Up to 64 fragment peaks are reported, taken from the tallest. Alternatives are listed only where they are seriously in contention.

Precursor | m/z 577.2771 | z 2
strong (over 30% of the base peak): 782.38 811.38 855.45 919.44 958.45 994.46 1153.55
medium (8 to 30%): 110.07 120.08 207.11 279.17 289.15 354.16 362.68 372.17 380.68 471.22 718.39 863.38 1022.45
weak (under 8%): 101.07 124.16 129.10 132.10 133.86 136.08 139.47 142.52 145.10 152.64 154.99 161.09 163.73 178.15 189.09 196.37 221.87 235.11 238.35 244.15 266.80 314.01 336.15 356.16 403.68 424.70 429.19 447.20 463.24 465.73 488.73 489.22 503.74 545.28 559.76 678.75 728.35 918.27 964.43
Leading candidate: FSHGKGNM(+15.99)FL
Confidence: very strong, 99%
Modifications: oxidation on M8
Theoretical neutral mass: 1152.5386 Da
Precursor mass error: +0.9 ppm
Cleavages seen: 6 of 9
Neutral mass: 1152.540 Da
Peak labels: 919.44 is y8, 994.46 is a9, 1153.55 is parent, 811.38 is b8-CH4SO, 782.38 is y7, 958.45 is b9-CH4SO, 855.45 is y8-CH4SO, 120.08 is imm F, 1022.45 is b9, 279.17 is y2, 372.17 is b3, 110.07 is imm H, 718.39 is y7-CH4SO, 354.16 is b3-H2O, 207.11 is a2, 503.74 is y9++, 545.28 is parent-CH4SO++, 235.11 is b2, 447.20 is internal-KGNM(+15.99), 429.19 is b4, 356.16 is b7-NH3++, 132.10 is y1

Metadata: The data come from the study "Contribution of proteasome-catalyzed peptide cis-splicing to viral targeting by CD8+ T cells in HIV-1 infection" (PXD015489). The sample was taken from Homo sapiens. Sample details: strain: CD4.221 HLA-C*03:03 transfectant; material: B cell line cells; treatment: HIV-1 NL4-3 infection; extract: HLA class I-bound peptides (W6/32 immunoprecipitation). The spectra come from peptides that were not subjected to protease digestion. Source instrument: Orbitrap Fusion Lumos.